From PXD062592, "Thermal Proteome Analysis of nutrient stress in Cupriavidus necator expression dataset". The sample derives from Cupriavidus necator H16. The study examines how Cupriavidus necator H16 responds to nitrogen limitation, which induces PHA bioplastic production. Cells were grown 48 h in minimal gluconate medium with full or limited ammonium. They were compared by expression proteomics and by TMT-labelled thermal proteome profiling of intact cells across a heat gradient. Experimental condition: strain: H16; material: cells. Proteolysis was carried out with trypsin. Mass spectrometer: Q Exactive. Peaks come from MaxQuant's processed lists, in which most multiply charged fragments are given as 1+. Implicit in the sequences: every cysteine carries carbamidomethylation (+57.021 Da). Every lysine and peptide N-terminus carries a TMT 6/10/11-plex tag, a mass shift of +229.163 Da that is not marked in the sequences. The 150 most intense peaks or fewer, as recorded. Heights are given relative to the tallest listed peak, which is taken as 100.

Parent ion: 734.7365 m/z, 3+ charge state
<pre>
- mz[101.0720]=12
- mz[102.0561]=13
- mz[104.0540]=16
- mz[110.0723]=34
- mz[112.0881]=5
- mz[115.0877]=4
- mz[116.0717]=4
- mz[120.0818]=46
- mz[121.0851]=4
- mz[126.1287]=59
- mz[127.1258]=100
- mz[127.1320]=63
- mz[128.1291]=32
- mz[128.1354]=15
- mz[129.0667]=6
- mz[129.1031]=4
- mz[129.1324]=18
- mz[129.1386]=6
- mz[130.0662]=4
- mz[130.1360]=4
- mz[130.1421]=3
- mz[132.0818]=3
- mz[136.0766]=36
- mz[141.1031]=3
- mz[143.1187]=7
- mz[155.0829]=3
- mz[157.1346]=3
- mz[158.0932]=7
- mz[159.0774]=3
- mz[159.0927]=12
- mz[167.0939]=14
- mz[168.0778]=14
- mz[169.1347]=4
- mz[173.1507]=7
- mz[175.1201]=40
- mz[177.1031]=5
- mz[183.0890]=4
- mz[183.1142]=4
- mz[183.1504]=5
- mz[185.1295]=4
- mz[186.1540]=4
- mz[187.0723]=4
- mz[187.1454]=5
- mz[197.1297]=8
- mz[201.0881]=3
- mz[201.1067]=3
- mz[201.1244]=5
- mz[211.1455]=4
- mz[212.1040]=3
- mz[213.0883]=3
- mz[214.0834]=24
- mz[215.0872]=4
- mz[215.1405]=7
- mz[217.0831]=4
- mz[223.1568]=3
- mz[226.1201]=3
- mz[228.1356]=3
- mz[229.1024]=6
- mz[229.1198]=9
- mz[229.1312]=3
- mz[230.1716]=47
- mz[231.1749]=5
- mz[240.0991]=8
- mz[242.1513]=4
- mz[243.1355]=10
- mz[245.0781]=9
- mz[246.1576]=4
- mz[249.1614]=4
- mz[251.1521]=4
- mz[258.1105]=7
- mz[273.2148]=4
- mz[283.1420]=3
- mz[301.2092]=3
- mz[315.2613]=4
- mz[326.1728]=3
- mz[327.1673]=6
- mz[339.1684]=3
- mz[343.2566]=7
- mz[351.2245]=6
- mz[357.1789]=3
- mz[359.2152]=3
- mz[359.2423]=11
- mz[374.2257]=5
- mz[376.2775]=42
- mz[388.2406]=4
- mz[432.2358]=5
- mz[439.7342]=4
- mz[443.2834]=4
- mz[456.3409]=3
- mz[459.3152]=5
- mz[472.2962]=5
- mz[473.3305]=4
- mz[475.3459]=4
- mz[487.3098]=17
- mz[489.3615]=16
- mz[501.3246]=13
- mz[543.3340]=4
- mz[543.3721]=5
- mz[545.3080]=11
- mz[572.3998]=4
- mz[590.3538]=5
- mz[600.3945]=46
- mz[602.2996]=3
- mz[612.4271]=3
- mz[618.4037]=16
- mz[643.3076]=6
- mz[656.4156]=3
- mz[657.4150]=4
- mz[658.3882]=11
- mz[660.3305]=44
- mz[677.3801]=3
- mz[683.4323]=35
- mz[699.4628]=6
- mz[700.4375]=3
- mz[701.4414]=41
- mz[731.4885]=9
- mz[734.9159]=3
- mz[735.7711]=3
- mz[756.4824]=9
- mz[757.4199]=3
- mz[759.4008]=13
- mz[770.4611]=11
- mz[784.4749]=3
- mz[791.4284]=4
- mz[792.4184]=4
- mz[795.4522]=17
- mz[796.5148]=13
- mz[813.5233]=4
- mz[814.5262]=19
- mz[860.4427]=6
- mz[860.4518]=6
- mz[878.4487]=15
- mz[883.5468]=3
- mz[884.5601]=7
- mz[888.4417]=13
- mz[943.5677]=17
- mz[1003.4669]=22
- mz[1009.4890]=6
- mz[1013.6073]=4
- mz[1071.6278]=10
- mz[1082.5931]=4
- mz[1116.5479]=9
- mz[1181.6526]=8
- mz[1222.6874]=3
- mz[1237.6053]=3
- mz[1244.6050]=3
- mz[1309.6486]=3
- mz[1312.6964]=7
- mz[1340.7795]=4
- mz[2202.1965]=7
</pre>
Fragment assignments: 376.2775 = y1 +K, 489.3615 = y2 +L, 618.4037 = y3 +E, 731.4885 = y4 +I, 443.2834 = b3 +GGV, 590.3538 = b4 +F, 677.3801 = b5 +S, 791.4284 = b6 +N, 1237.6053 = b10, 600.3945 = y3-18, 860.4427 = b7-18, 2202.1965 = precursor, 102.0561 = immonium E, 104.0540 = immonium M, 120.0818 = immonium F, 136.0766 = immonium Y, 230.1716 = intact tag, 126.1287 = tag reporter, 127.1258 = tag reporter, 127.1320 = tag reporter, 128.1291 = tag reporter, 128.1354 = tag reporter, 129.1324 = tag reporter, 129.1386 = tag reporter, 130.1360 = tag reporter, 130.1421 = tag reporter, 121.0851 = immonium F iso1, 231.1749 = intact tag iso1
Match: GGVFSNSMIDAYIELK - 99%
Modified residues: only the fixed ones
Elemental formula: C94[13C]8H162N20[15N]2O29S
Precursor error: +3.1 ppm
Intensity explained: 40%
Bond coverage: 9 of 15
From protein: Glutamine synthetase (glnA1, Q0K990)
Protein positions: 434-449
Measured neutral mass: 2201.188 Da
Order not shown by the fragments: G1-V3, S7-D10, A11-Y12